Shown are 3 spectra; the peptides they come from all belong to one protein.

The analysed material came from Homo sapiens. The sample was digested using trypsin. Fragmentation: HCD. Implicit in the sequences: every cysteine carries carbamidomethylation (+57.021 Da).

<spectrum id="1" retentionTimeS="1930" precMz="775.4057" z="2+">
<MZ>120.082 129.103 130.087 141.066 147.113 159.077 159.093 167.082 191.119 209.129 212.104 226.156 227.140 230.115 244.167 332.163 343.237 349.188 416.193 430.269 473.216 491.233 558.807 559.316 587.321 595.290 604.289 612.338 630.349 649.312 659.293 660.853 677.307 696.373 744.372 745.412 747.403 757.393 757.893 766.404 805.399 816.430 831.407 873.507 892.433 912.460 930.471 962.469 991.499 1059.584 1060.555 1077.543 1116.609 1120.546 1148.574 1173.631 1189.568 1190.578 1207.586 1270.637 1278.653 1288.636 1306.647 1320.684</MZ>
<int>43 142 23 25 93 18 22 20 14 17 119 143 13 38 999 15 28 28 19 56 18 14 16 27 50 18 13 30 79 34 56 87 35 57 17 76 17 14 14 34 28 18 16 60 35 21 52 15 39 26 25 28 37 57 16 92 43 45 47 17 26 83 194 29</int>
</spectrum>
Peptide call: GTAFGGWKSVESVPK
Match confidence: high, 99%
Runners-up: -
Fragment ions: 120.082 [imm F]; 129.103 [y1-H2O+]; 130.087 [y1-NH3+]; 141.066 [b2-H2O+]; 147.113 [y1+]; 159.077 [b2+]; 159.093 [imm W]; 212.104 [b3-H2O+]; 226.156 [y2-H2O+]; 227.140 [y2-NH3+]; 230.115 [b3+]; 244.167 [y2+]; 343.237 [y3+]; 416.193 [b5-H2O+]; 430.269 [y4+]; 473.216 [b6-H2O+]; 491.233 [b6+]; 558.807 [y10++]; 559.316 [y5+]; 587.321 [y11++]; 595.290 [b12-H2O++]; 604.289 [b12++]; 649.312 [a7+]; 659.293 [b7-H2O+]; 660.853 [y12++]; 677.307 [b7+]; 696.373 [y13++]; 745.412 [y7+]; 766.404 [p-H2O++]; 805.399 [b8+]; 873.507 [y8+]; 892.433 [b9+]; 991.499 [b10+]; 1059.584 [y9+]; 1116.609 [y10+]; 1120.546 [b11+]; 1173.631 [y11+]; 1189.568 [b12-H2O+]; 1190.578 [b12-H2O+ iso1]; 1207.586 [b12+]; 1278.653 [a13+]; 1288.636 [b13-H2O+]; 1306.647 [b13+]

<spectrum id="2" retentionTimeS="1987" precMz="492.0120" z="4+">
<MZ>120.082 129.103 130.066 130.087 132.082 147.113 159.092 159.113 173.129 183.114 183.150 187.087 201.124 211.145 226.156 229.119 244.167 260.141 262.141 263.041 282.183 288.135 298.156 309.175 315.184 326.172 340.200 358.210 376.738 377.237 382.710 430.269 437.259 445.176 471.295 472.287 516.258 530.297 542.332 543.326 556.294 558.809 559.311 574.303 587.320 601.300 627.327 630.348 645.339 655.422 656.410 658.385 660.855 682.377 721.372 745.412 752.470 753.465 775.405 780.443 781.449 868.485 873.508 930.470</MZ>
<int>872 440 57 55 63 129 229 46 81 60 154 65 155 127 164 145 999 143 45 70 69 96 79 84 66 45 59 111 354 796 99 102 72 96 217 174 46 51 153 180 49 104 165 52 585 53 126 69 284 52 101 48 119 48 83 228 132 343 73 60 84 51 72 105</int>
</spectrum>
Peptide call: TWKGTAFGGWKSVESVPK
Match confidence: high, 99%
Runners-up: -
Fragment ions: 120.082 [imm F]; 129.103 [y1-H2O+]; 130.087 [y1-NH3+]; 147.113 [y1+]; 159.092 [imm W]; 201.124 [int(VE-CO)]; 226.156 [y2-H2O+]; 229.119 [int(VE)]; 244.167 [y2+]; 260.141 [a2+]; 288.135 [b2+]; 315.184 [int(WK)]; 358.210 [int(KGTA)]; 430.269 [y4+]; 437.259 [y8++]; 530.297 [y9++]; 556.294 [b5-H2O+]; 558.809 [y10++]; 559.311 [y5+]; 574.303 [b5+]; 587.320 [y11++]; 627.327 [b6-H2O+]; 645.339 [b6+]; 658.385 [y6+]; 660.855 [y12++]; 745.412 [y7+]; 775.405 [y15++]; 873.508 [y8+]

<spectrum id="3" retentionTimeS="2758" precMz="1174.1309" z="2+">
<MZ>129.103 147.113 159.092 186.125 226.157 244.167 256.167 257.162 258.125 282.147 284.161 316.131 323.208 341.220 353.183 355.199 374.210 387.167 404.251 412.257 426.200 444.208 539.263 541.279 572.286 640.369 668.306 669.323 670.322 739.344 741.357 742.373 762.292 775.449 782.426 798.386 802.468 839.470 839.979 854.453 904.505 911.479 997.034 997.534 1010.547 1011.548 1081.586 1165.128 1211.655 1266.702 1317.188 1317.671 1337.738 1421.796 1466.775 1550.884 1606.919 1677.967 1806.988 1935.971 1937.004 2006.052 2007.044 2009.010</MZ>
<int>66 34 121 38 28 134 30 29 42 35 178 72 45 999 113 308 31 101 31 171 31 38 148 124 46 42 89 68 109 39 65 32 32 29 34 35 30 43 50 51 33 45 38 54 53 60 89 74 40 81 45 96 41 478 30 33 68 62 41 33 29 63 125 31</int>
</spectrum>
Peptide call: (ac)-AAVAWEAGKPLSIEEIEVAPPK
Match confidence: high, 99%
Runners-up: -
Fragment ions: 129.103 [y1-H2O+]; 147.113 [y1+]; 159.092 [imm W]; 186.125 [int(GK)]; 226.157 [y2-H2O+]; 244.167 [y2+]; 256.167 [a3+]; 257.162 [int(AGK)]; 258.125 [int(AW)]; 284.161 [b3+]; 316.131 [int(WE)]; 323.208 [y3-H2O+]; 341.220 [y3+]; 355.199 [b4+]; 387.167 [int(AWE)]; 412.257 [y4+]; 541.279 [b5+]; 640.369 [y6+]; 670.322 [b6+]; 741.357 [b7+]; 775.449 [y14++]; 798.386 [b8+]; 839.470 [y16++]; 839.979 [y16++ iso1]; 854.453 [b16++]; 997.034 [y18++]; 997.534 [y18++ iso1]; 1011.548 [y9+]; 1165.128 [p-H2O++]; 1211.655 [y11+]; 1421.796 [y13+]; 1606.919 [y15+]; 1677.967 [y16+]; 1806.988 [y17+]; 2007.044 [b19+]

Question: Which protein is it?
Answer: Alcohol dehydrogenase class-3 (ADH5, P11766).

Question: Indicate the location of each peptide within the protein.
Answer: AAVAWEAGKPLSIEEIEVAPPK (10-31), TWKGTAFGGWKSVESVPK (313-330), GTAFGGWKSVESVPK (316-330).

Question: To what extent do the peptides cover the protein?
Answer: They cover 11% of the protein, 40 of its 374 residues.